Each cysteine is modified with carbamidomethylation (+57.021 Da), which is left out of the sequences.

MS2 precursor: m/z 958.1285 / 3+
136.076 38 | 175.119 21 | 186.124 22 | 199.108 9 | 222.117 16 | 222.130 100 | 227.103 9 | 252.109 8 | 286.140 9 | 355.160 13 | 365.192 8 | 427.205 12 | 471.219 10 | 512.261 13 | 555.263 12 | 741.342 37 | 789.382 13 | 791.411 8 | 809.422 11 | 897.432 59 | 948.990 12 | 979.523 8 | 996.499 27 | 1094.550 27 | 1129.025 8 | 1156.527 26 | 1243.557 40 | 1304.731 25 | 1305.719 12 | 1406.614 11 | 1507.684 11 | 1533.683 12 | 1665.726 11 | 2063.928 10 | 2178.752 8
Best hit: [+42.0106]-AGKGDGPAIGIDLGTTYSCVGVWQHDR, 99%
Modified residues: acetylation on the N-terminus | Chemical formula: C124H190N36O41S | Monoisotopic mass: 2871.3610 Da | Error: +0.9 ppm | Share of listed intensity explained: 61% | Bonds covered: 15 of 26 | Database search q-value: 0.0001 | Residues whose order the peaks leave open: A1-D5, G6-I9, G10-I11, G14-T15, G21-V22, H25-D26
Fragment matches:
136.076 38 [Imm-Y] | 175.119 21 [y1] | 186.124 22 [internal-GK] | 199.108 9 [unassigned] | 222.117 16 [unassigned] | 222.130 100 [unassigned] | 227.103 9 [unassigned] | 252.109 8 [unassigned] | 286.140 9 [internal-GID] | 355.160 13 [unassigned] | 365.192 8 [unassigned] | 427.205 12 [y3] | 471.219 10 [b5] | 512.261 13 [unassigned] | 555.263 12 [y4] | 741.342 37 [y5] | 789.382 13 [unassigned] | 791.411 8 [b9-H2O] | 809.422 11 [b9] | 897.432 59 [y7] | 948.990 12 [unassigned] | 979.523 8 [b11] | 996.499 27 [y8] | 1094.550 27 [b12] | 1129.025 8 [unassigned] | 1156.527 26 [y9] | 1243.557 40 [y10] | 1304.731 25 [unassigned] | 1305.719 12 [unassigned] | 1406.614 11 [y11] | 1507.684 11 [y12] | 1533.683 12 [unassigned] | 1665.726 11 [y14] | 2063.928 10 [y18] | 2178.752 8 [unassigned]

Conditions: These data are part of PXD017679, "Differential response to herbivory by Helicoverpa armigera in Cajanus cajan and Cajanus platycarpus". The sample was taken from Cajanus cajan. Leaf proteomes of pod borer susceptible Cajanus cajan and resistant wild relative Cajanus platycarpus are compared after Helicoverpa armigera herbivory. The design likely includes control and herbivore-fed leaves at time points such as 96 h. Sample details: material: leaf. The peptides come from proteins digested with trypsin. Which instrument? Q Exactive HF.